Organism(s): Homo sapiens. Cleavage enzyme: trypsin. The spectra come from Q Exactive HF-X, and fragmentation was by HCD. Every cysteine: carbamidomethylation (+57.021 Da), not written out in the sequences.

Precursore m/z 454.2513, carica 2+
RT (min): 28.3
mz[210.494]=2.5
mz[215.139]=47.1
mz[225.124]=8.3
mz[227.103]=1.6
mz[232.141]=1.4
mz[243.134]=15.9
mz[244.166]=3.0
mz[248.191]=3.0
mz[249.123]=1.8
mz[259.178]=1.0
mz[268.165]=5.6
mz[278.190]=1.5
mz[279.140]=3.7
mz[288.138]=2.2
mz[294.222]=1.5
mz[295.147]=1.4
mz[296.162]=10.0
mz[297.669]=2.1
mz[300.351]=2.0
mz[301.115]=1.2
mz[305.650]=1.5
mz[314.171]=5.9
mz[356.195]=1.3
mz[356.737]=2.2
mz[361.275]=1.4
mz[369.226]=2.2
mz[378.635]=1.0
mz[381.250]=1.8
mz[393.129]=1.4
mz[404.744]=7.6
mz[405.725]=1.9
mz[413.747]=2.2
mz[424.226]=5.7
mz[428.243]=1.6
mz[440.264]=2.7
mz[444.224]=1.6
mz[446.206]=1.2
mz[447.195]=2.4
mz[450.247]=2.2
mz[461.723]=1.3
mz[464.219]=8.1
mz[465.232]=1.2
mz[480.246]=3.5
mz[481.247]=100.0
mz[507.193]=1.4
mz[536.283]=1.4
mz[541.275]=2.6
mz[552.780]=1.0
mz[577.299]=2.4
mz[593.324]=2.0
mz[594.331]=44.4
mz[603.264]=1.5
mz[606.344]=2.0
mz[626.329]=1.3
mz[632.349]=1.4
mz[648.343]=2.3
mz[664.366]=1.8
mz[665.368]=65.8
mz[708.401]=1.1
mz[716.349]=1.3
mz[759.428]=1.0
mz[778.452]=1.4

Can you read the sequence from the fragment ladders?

Precursor record: m/z 454.2513 | charge 2+ | neutral mass 906.488 Da.

From a start of water plus a proton (19.018), the y ions read from the C-terminal end:
y? 424.226: +405.208 = a gap (residues unknown)
y? 481.247: +57.021 = G
y? 594.331: +113.084 = L/I
y? 665.368: +71.037 = A
y? 778.452: +113.084 = L/I
Remaining mass between the last y ion and MH+: 129.04 = E

The b series is read from the N-terminus and starts from a proton (1.007):
b2 243.134: +242.127 = perhaps E + L/I, or K + N (order unknown)
b3 314.171: +71.037 = A

Together the steps give ELALG[gap 405.208], with each open stretch written as its mass. Each L may be isoleucine.

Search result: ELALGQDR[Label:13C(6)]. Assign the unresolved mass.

The gap of 405.208 is QDR[Label:13C(6)], calculated 405.207.
Peptide mass: 906.487 Da (calculated).

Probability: 0.99
Assignments: 215.139 -> a2, 225.124 -> b2-H2O, 243.134 -> b2, 279.140 -> y2-NH3, 297.669 -> y5 2+, 301.115 -> int(GQD), 314.171 -> b3, 424.226 -> y3, 464.219 -> y4-NH3, 481.247 -> y4, 577.299 -> y5-NH3, 594.331 -> y5, 648.343 -> y6-NH3, 665.368 -> y6, 778.452 -> y7